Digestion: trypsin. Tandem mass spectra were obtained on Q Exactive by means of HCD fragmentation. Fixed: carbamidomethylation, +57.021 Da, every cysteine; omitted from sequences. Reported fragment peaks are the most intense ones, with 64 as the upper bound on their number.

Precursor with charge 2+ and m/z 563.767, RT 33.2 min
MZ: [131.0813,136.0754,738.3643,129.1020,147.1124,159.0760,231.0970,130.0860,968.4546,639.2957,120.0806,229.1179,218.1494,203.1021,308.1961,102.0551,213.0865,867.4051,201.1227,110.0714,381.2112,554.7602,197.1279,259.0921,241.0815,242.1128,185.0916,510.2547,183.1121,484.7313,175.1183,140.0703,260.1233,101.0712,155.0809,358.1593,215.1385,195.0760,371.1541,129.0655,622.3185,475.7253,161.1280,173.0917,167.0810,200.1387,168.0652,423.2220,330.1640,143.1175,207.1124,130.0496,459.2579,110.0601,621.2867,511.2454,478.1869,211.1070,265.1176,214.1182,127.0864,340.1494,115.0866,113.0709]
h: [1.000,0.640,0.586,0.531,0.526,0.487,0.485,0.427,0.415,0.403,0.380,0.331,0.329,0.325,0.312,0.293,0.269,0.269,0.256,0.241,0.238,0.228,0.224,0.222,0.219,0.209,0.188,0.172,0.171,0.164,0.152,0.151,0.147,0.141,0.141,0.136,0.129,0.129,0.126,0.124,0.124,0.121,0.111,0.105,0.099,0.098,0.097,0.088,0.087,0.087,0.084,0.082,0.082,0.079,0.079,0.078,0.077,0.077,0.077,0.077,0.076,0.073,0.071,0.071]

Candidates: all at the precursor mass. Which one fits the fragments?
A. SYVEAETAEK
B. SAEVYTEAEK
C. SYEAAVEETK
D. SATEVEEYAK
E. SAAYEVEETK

D fits best.

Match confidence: 0.99
Annotated peaks:
147.1124	y1 +K
218.1494	y2 +A
381.2112	y3 +Y
510.2547	y4 +E
639.2957	y5 +E
738.3643	y6 +V
867.4051	y7 +E
968.4546	y8 +T
484.7313	y8(2+)
159.0760	b2 +SA
260.1233	b3 +T
129.1020	y1-18
130.0860	y1-17
200.1387	y2-18
201.1227	y2-17
621.2867	y5-18
475.7253	y8-18(2+)
511.2454	y9-18(2+)
242.1128	b3-18
371.1541	b4-18
131.0813	a2
554.7602	precursor-18(2+)
155.0809	int. AT-18
173.0917	int. AT
203.1021	int. TE-28
211.1070	int. EV-18
213.0865	int. TE-18
229.1179	int. EV
231.0970	int. TE
241.0815	int. EE-18
259.0921	int. EE
330.1640	int. TEV
340.1494	int. EVE-18
358.1593	int. EVE
102.0551	imm E
136.0754	imm Y